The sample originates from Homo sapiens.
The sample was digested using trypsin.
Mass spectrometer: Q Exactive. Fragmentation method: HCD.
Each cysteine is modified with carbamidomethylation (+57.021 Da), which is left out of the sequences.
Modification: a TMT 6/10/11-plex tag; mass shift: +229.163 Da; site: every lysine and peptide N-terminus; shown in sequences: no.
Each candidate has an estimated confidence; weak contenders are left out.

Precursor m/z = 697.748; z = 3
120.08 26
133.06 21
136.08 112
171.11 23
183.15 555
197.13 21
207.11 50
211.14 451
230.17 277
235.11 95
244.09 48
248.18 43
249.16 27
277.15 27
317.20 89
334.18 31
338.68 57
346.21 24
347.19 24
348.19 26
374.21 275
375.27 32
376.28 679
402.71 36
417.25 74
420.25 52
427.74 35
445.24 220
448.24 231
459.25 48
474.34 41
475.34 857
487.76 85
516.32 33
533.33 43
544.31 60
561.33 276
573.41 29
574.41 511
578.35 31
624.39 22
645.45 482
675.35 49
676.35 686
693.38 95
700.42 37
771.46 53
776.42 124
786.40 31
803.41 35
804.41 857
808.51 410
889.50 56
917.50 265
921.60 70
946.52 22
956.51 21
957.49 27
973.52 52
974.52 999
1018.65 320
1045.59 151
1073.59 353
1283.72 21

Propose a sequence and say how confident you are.
1) SMLDQLGVPLYAVVK | secure, 99%

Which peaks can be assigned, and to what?
mz,ion
376.28,y1
475.34,y2
574.41,y3
645.45,y4
808.51,y5
921.60,y6
1018.65,y7
317.20,b1
448.24,b2
561.33,b3
676.35,b4
804.41,b5
917.50,b6
974.52,b7
1073.59,b8
1283.72,b10
786.40,b5-H2O
956.51,b7-H2O
957.49,b7-NH3
420.25,a2
533.33,a3
776.42,a5
889.50,a6
946.52,a7
1045.59,a8
171.11,int LG
183.15,int PL-CO
197.13,int VP
207.11,int YA-CO
211.14,int PL
235.11,int YA
244.09,int DQ
249.16,int LY-CO
277.15,int LY
334.18,int YAV
348.19,int LYA
374.21,int PLY
445.24,int PLYA
544.31,int PLYAV
136.08,immonium Y
230.17,intact tag

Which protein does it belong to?
Peroxiredoxin-like 2A (PRXL2A, Q9BRX8), residues 100 to 114.